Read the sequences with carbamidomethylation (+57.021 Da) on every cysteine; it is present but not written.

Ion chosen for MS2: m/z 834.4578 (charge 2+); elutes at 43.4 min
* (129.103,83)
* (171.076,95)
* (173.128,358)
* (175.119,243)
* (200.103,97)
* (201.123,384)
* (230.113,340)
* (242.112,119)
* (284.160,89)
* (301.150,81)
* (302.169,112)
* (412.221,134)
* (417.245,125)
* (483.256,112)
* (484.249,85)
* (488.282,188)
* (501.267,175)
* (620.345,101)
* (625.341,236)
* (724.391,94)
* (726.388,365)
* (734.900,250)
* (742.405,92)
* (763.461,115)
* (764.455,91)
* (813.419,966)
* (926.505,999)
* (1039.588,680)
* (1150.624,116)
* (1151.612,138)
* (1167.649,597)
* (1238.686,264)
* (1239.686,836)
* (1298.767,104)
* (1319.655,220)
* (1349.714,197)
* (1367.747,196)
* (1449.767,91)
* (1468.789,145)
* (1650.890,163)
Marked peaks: y1 (175.119), y3 (417.245), y4 (488.282), y5 (625.341), y6 (726.388), y7 (813.419), y8 (926.505), y9 (1039.588), y10 (1167.649), y11 (1238.686), b2 (201.123), b3 (302.169), b5 (501.267), b7 (742.405), y10-NH3 (1150.624), y12-NH3 (1349.714), y13-H2O (1449.767), b3-H2O (284.160), b4-H2O (412.221), b5-H2O (483.256), b7-H2O (724.391), a2 (173.128), int. QA (200.103), int. TQ (230.113), int. TQA (301.150)
Possible sequences:
#1 SLTQAQLLSTHALER (firm, 99%)
Modifications: none
Elemental formula: C71H122N22O24
Theoretical neutral mass: 1666.9002 Da
Mass error: +0.5 ppm
Share of listed intensity explained: 72%
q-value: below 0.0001
Protein match: VPS37 C-terminal domain-containing protein (SMACR_08460, A0A8S8ZG77)
Protein positions: 136-150
Residues whose order the peaks leave open: S1-L2, L13-E14

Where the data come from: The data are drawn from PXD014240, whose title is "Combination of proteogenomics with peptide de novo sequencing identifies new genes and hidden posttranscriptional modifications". The sample is from Sordaria macrospora. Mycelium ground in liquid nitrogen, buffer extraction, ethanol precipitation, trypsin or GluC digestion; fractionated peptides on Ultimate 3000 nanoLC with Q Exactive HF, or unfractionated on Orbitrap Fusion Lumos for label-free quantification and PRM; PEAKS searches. Conditions of this sample: strain: R19027 (wild type); genotype: wild type; genome: PRJNA391581; material: mycelium; time: 7 days; medium: BMM liquid medium; method: trypsin digestion, pH 8. The enzyme used for digestion was trypsin.